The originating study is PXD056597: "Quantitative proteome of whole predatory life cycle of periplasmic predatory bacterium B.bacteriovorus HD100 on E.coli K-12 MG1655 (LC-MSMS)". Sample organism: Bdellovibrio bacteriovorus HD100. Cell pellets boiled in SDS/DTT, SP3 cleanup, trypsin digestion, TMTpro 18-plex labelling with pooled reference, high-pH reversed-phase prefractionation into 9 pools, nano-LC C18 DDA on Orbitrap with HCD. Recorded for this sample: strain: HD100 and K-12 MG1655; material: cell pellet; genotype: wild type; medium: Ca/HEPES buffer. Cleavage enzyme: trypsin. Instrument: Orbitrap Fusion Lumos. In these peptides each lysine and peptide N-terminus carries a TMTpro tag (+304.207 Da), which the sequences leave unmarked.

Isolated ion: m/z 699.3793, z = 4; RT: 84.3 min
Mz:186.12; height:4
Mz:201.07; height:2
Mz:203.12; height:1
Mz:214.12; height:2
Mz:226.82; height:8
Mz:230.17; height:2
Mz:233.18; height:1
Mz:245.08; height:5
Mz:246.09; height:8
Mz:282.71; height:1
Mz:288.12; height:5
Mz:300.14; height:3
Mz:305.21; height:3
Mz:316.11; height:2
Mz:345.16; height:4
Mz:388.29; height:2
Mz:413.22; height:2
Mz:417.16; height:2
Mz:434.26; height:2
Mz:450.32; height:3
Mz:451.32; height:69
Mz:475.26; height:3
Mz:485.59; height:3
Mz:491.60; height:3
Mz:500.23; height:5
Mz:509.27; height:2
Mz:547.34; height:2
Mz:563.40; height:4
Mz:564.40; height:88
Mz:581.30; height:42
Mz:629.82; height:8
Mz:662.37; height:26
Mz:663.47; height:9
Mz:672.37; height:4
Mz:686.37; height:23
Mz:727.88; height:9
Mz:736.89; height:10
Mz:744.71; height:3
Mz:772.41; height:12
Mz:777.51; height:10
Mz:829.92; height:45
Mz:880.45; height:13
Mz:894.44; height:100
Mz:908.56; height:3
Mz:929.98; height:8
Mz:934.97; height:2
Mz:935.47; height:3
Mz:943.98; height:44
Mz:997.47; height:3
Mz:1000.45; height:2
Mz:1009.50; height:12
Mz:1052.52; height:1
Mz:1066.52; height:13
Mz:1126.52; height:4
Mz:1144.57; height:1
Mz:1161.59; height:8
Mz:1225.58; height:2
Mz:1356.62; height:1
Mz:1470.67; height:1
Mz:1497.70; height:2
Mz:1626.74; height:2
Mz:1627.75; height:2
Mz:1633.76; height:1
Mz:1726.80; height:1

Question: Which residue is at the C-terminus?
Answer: That is lysine (K).

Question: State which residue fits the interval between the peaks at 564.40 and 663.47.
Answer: The residue matching the gap of 99.07 is valine (V), residue mass 99.07.

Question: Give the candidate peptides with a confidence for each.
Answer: EIDMRPDPITADEVMNVIK
Posterior probability: 99%

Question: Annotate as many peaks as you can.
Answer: 451.32 (y1), 564.40 (y2), 282.71 (y2^2+), 663.47 (y3), 777.51 (y4), 908.56 (y5), 434.26 (b1), 547.34 (b2), 662.37 (b3), 475.26 (b5^2+), 1161.59 (b7), 581.30 (b7^2+), 629.82 (b8^2+), 686.37 (b9^2+), 736.89 (b10^2+), 772.41 (b11^2+), 829.92 (b12^2+), 894.44 (b13^2+), 943.98 (b14^2+), 1009.50 (b15^2+), 1066.52 (b16^2+), 1144.57 (b7-17), 727.88 (b10-18^2+), 934.97 (b14-18^2+), 186.12 (internal NV-28), 214.12 (internal NV), 245.08 (internal DE), 246.09 (internal MN), 288.12 (internal TAD), 316.11 (internal ADE), 345.16 (internal VMN), 417.16 (internal TADE), 500.23 (internal DMRP), 305.21 (intact tag), 935.47 (b14-18^2+ iso1)

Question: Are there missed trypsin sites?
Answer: No missed cleavages.

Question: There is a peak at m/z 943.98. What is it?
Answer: m/z 943.98 represents b14^2+, namely the first 14 residues (EIDMRPDPITADEV), charge 2+.

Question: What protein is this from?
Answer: Glutamyl-tRNA amidotransferase (Bd0240, Q6MR59), residues 37 to 55.